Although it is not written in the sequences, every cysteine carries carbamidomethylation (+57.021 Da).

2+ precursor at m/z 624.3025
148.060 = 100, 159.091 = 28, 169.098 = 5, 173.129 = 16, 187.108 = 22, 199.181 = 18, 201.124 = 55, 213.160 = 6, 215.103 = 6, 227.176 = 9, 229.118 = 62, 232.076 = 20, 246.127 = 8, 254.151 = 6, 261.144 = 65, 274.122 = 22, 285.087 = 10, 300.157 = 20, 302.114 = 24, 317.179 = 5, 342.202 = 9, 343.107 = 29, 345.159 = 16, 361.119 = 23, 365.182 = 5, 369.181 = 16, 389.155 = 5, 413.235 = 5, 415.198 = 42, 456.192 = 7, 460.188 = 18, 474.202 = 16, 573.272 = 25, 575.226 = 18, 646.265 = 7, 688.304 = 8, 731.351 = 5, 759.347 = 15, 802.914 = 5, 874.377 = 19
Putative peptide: VEACLWDLLE
Conf.: confident, 99%
Molecular formula: C56H86N12O18S
Theoretical neutral mass: 1246.5904 Da
Precursor error: +0.1 ppm
Backbone bonds with an ion: 8 of 9
Residues whose order the peaks leave open: V1-E2
Fragment matches:
148.060	y1
159.091	W immonium
199.181	internal LL-CO
201.124	a2
227.176	internal LL
229.118	b2
232.076	internal AC
246.127	internal CL-CO
261.144	y2
274.122	internal CL
300.157	b3
302.114	internal WD
342.202	internal DLL
343.107	internal EAC-H2O
345.159	internal ACL
361.119	internal EAC
415.198	internal LWD
460.188	b4
474.202	internal EACL
573.272	b5
575.226	internal CLWD
731.351	a6
759.347	b6
874.377	b7

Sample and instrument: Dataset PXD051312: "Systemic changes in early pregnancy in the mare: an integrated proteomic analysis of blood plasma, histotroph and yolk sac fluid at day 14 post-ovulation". Sample from Equus caballus. Proteolysis: trypsin. Fragment ions were generated by HCD.